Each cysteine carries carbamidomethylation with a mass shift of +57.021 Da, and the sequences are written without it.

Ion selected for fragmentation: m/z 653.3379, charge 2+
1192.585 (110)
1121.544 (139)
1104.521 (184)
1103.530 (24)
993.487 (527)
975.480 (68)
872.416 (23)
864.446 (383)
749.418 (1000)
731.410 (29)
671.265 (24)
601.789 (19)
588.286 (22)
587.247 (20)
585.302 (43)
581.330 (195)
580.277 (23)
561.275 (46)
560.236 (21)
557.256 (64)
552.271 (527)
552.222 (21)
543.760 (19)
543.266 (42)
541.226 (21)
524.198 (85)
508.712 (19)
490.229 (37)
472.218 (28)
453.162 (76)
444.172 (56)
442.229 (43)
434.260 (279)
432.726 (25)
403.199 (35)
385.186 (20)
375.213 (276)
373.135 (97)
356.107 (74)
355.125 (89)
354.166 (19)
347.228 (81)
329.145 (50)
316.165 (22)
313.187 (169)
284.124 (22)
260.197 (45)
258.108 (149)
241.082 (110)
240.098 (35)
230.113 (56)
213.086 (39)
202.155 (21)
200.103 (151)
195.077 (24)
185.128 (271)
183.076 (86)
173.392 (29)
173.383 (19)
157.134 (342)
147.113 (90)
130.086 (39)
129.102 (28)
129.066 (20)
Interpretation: LAQEDPAFSSIK - confident, 99%
PTMs: none
Elemental formula: C58H92N14O20
Calculated mass: 1304.6612 Da
Mass error: +0.0 ppm
Intensity explained: 87%
Bonds covered: 10 of 11
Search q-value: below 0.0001
Neutral mass: 1304.661 Da
Order not fixed by the main ion series: P6-A7
Ion assignments: y1-H2O = 129.102; y1-NH3 = 130.086; y1 = 147.113; a2 = 157.134; b2 = 185.128; internal AQ = 200.103; internal DP = 213.086; internal QE-CO = 230.113; internal QE-H2O = 240.098; internal QE = 258.108; y2 = 260.197; internal DPA = 284.124; b3 = 313.187; internal PAF = 316.165; internal AQE = 329.145; y3 = 347.228; internal QED-H2O = 355.125; internal QED = 373.135; y7++ = 375.213; internal PAFS = 403.199; y8++ = 432.726; y4 = 434.260; b4 = 442.229; internal AQED = 444.172; internal PAFSS = 490.229; y10-H2O++ = 552.271; b5 = 557.256; y10++ = 561.275; y5 = 581.330; y11-NH3++ = 588.286; y7-H2O = 731.410; y7 = 749.418; y8 = 864.446; b8 = 872.416; y9-H2O = 975.480; y9 = 993.487; y10-H2O = 1103.530; y10-NH3 = 1104.521; y10 = 1121.544; y11 = 1192.585

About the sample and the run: Sample details: organism: human gut microbiota; material: fecal microbes (stool). The digest was prepared with trypsin. Acquisition: HCD on Orbitrap Fusion.